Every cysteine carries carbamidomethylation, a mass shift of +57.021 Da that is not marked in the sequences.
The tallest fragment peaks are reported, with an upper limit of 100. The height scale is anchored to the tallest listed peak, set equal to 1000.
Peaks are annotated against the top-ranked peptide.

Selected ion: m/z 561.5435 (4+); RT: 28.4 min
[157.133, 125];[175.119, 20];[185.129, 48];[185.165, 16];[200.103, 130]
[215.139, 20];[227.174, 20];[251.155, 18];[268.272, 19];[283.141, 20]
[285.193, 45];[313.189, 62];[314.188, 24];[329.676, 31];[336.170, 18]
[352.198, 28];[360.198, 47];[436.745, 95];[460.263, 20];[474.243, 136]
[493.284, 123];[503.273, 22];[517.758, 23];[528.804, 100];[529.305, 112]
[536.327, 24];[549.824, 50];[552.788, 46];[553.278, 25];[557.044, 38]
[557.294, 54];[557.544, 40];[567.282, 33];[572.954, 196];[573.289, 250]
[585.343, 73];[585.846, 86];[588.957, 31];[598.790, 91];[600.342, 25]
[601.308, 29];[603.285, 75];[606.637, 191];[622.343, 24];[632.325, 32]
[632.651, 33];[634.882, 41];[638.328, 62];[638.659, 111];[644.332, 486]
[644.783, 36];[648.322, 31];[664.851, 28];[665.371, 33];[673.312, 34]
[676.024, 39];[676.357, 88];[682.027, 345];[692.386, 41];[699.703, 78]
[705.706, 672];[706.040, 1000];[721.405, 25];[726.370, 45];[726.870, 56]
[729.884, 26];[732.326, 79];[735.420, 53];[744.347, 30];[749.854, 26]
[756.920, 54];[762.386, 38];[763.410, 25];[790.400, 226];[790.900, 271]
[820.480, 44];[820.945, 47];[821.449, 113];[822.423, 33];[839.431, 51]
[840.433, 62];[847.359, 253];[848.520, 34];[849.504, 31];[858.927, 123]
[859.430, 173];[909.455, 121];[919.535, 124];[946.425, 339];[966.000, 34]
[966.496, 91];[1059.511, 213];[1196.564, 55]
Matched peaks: [(175.12, "y1 +R"), (360.20, "y3 +GQ"), (474.24, "y4 +N"), (603.29, "y5 +E"), (732.33, "y6 +E"), (847.36, "y7 +D"), (946.43, "y8 +V"), (1059.51, "y9 +L"), (1196.56, "y10 +H"), (598.79, "y10^2"), (648.32, "y11^2 +V"), (726.37, "y13^2 +GV"), (790.40, "y15^2 +GA"), (858.93, "y16^2 +H"), (572.95, "y16^3"), (909.46, "y17^2 +T"), (606.64, "y17^3"), (966.00, "y18^2 +L"), (644.33, "y18^3"), (682.03, "y19^3 +I"), (705.71, "y20^3 +A"), (200.10, "b3 +GAA"), (313.19, "b4 +I"), (721.41, "b8"), (820.95, "b17^2"), (352.20, "b8-H2O^2"), (285.19, "a4"), (557.04, "precursor-H2O^4"), (557.29, "precursor-NH3^4"), (157.13, "internal AI-CO"), (185.13, "internal AI"), (215.14, "internal LT"), (227.17, "internal IL"), (557.54, "precursor-NH3^4 iso1"), (573.29, "y16^3 iso1"), (706.04, "y20^3 iso1"), (726.87, "y13^2 iso1"), (790.90, "y15^2 iso1"), (859.43, "y16^2 iso1")]
Peptide candidates:
1. GAAILTHGAGVVHLVDEENGQR: 99%
PTMs: none
Molecular formula: C95H155N31O32
Share of listed intensity explained: 71%
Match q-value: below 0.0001
Observed mass: 2242.145 Da

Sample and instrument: Sample source (organism): Ferrimicrobium acidiphilum DSM 19497. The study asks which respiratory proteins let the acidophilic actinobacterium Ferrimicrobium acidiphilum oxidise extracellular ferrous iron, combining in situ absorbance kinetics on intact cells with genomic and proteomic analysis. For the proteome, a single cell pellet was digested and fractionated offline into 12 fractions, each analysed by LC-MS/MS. Peptides were produced with trypsin as the protease. Acquired on Orbitrap Fusion with HCD.